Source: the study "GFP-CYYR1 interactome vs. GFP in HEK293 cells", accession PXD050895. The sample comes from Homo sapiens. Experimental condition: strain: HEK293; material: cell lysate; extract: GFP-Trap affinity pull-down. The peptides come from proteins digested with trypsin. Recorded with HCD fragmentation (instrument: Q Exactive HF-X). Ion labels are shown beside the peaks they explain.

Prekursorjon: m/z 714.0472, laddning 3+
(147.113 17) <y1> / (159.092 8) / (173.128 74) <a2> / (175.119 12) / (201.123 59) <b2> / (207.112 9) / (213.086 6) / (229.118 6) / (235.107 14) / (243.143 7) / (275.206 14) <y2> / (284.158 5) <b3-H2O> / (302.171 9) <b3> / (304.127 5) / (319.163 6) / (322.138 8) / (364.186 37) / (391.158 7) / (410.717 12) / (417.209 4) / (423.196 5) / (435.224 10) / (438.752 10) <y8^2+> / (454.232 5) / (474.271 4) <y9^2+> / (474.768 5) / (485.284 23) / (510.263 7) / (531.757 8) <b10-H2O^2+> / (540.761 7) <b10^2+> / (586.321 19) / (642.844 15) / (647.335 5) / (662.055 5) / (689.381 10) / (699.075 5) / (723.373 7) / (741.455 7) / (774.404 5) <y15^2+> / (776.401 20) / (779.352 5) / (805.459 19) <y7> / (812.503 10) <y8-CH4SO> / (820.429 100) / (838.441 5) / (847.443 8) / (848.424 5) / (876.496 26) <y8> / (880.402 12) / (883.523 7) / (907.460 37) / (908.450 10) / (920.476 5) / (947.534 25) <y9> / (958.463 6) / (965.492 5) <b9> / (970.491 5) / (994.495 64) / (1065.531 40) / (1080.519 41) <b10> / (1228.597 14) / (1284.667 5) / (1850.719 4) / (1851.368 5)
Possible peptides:
  SLTYKESGVDIAAGNM(+15.99)LVKK (confidence 99%)
Modifications: oxidation on M16
Formula: C93H158N24O31S
Calculated monoisotopic mass: 2139.1246 Da
Explained intensity: 35%
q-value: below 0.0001
Source protein: Trifunctional purine biosynthetic protein adenosine-3 (GART, P22102)
Neutral mass: 2139.120 Da